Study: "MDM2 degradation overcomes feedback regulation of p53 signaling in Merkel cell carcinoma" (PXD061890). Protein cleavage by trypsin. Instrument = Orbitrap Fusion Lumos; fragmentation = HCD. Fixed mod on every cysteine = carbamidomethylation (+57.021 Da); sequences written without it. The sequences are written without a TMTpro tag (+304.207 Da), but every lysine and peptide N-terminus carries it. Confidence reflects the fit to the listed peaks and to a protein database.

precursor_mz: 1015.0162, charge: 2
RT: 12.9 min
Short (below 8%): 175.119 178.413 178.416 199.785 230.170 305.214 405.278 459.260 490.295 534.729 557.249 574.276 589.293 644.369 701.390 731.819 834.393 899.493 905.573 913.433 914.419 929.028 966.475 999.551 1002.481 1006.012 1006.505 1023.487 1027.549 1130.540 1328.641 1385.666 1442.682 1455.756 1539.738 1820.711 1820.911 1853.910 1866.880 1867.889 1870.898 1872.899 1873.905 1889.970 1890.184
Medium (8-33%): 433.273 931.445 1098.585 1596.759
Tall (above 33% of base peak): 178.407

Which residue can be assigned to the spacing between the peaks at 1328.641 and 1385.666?
Here the gap is 57.025, a match for glycine (G) with its residue mass of 57.021.

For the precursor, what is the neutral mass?
Computed: 2028.018 Da. Method: (m/z − 1.00728) × 2.

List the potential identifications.
QGPGGPTQAPPYPGMNR, 0.99

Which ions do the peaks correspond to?
931.445 is y_8; 433.273 is b_1; 1098.585 is b_9; 1596.759 is y_16; 574.276 is y_5; 1027.549 is b_8; 914.419 is y_8-NH3; 490.295 is b_2; 1328.641 is y_12; 1002.481 is y_9; 1539.738 is y_15; 1006.505 is p-NH3^2; 405.278 is a_1; 701.390 is b_5; 834.393 is y_7; 175.119 is y_1; 644.369 is b_4; 1385.666 is y_13; 305.214 is whole tag; 999.551 is a_8; 557.249 is y_5-NH3; 1130.540 is y_10; 1442.682 is y_14; 899.493 is b_7; 1006.012 is p-H2O^2; 1455.756 is b_12